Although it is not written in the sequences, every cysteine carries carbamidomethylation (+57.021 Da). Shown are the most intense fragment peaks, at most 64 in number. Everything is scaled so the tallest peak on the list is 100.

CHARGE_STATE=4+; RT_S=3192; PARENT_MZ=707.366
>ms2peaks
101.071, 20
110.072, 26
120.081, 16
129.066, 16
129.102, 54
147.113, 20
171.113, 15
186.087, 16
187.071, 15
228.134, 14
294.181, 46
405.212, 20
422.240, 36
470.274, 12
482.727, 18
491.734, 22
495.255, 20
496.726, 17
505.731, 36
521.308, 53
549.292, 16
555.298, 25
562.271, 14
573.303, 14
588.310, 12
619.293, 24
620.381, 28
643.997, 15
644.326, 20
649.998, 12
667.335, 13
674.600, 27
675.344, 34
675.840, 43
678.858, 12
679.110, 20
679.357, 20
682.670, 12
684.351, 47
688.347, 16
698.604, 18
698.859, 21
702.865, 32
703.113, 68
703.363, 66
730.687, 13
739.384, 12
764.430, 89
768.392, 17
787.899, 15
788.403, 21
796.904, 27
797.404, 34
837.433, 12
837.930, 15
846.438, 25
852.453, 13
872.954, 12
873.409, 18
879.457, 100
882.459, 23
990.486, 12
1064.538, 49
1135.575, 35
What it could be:
1. EGVKTENNDHINLKVAGQDGSVVQFK	firm, 99%
Elemental formula: C121H196N36O42 | Monoisotopic mass: 2825.4308 Da | Taxon: Homo sapiens | Order taken from the database: E1-G2, V3-E6, N7-I11, N12-K14, G17-Q18, G20-S21
Annotated peaks: [(879.46, "y8"), (764.43, "y7"), (703.11, "prec-17(4+)"), (703.36, "prec-17(4+)+i"), (129.10, "y1-18"), (521.31, "y4"), (1064.54, "y10"), (294.18, "y2"), (422.24, "y3"), (1135.58, "y11"), (797.40, "b14(2+)+i"), (702.87, "prec-18(4+)"), (620.38, "y5"), (796.90, "b14(2+)"), (110.07, "H immonium"), (846.44, "b15(2+)"), (619.29, "b11(2+)"), (788.40, "b14-18(2+)+i"), (101.07, "Q immonium"), (644.33, "b6"), (495.26, "y9-18(2+)"), (147.11, "y1"), (405.21, "y3-17"), (129.07, "int AG"), (186.09, "int GQ"), (120.08, "F immonium"), (688.35, "b19(3+)"), (787.90, "b14-18(2+)"), (837.93, "b15-17(2+)"), (171.11, "int VA"), (187.07, "b2"), (228.13, "int IN"), (837.43, "b15-18(2+)"), (872.95, "b16-18(2+)"), (588.31, "b16(3+)"), (990.49, "y9-17"), (650.00, "b18(3+)")]

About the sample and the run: Taxon: Homo sapiens. Sample details: strain: Jurkat; extract: K-GG peptide immunoprecipitation; method: SILAC triple labelling (light/medium/heavy), basic reversed-phase fractionation; fraction: basic reversed-phase fraction 8. enzyme=trypsin. Peptides were fragmented with HCD.